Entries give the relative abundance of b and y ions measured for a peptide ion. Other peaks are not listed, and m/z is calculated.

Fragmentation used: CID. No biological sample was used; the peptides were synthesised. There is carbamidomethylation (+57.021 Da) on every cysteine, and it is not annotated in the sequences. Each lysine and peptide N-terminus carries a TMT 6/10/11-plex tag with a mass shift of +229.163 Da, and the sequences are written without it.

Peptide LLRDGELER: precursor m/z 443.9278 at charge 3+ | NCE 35
175.119,18 y1 | 304.162,2 y2 | 306.723,6 b3^2+ | 343.254,5 b1 | 364.237,100 b4^2+ |
392.748,2 b5^2+ | 417.246,11 y3 | 437.723,10 y7^2+ | 456.338,6 b2 | 457.269,15 b6^2+ |
494.265,2 y8^2+ | 513.811,10 b7^2+ | 546.288,3 y4 | 578.332,62 b8^2+ | 603.310,40 y5 |
718.337,4 y6

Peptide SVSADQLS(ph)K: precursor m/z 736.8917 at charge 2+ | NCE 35
376.276,5 y1 | 416.271,2 b2 | 503.303,1 b3 | 543.274,1 y2 | 574.340,1 b4 |
656.358,9 y3 | 689.367,100 b5 | 817.425,1 b6 | 930.509,2 b7 | 1057.513,1 y7

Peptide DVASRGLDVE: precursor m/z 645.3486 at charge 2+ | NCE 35
345.197,4 b1 | 379.722,3 b5^2+ | 444.266,1 b2 | 464.774,2 b7^2+ | 473.254,4 y9^2+ |
515.303,3 b3 | 522.288,100 b8^2+ | 571.822,8 b9^2+ | 602.335,2 b4 | 846.432,2 y8 |
945.500,4 y9

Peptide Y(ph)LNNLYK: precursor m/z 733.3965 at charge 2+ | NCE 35
376.276,78 y1 | 473.200,46 b1 | 539.339,100 y2 | 586.284,24 b2 | 652.423,49 y3 |
700.327,46 b3 | 766.466,40 y4 | 814.370,45 b4 | 880.509,47 y5 | 927.454,80 b5 |
993.593,68 y6 | 1090.517,85 b6

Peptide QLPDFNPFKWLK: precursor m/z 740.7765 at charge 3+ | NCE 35
358.229,39 b1 | 376.276,20 y1 | 471.313,40 b2 | 489.360,15 y2 | 516.852,9 y4^2+ |
590.386,1 y5^2+ | 638.913,48 y6^2+ | 675.439,32 y3 | 683.393,52 b4 | 695.934,6 y7^2+ |
769.468,69 y8^2+ | 773.445,39 b9^2+ | 826.982,3 y9^2+ | 830.461,5 b5 | 866.485,26 b10^2+ |
875.508,62 y10^2+ | 923.027,25 b11^2+ | 932.050,45 y11^2+ | 944.504,23 b6 | 1032.697,100 y4 |
1179.765,2 y5 | 1188.625,3 b8 | 1276.818,6 y6 | 1390.861,2 y7